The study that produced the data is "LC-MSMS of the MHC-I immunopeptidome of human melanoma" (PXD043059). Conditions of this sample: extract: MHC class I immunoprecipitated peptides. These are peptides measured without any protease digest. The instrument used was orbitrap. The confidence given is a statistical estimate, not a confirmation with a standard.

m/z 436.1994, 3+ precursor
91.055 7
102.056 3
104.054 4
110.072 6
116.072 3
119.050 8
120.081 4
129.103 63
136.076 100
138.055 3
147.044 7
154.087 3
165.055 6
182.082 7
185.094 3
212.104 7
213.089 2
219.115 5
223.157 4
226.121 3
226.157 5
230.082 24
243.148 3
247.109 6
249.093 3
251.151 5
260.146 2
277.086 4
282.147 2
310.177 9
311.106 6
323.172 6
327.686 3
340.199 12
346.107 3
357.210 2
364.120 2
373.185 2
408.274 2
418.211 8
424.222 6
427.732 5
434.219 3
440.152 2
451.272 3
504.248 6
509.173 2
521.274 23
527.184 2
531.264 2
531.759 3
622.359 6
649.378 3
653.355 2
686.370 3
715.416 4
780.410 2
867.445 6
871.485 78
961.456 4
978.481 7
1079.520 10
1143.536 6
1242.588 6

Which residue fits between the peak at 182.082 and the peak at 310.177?
Subtraction gives 128.095, which matches the residue mass of lysine (K) (128.095).

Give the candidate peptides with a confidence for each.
{"YM(ox)ESMKPNKY": 0.99}

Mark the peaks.
imm. Y (136.076) | y_4+ (521.274) | internal-KPN (340.199) | y_9-CH4SO+ (1079.520) | y_2+ (310.177) | y_8-H2O+ (978.481) | y_1+ (182.082) | y_3+ (424.222) | y_9+ (1143.536) | y_7+ (867.445) | y_4-NH3+ (504.248) | b_2-CH4SO+ (247.109) | b_2+ (311.106) | imm. M (104.054) | y_5+ (649.378) | y_7++ (434.219) | imm. E (102.056) | internal-M(ox)ES-H2O (346.107) | b_3+ (440.152) | y_6+ (780.410) | b_4+ (527.184) | internal-M(ox)ES (364.120) | b_4-H2O+ (509.173)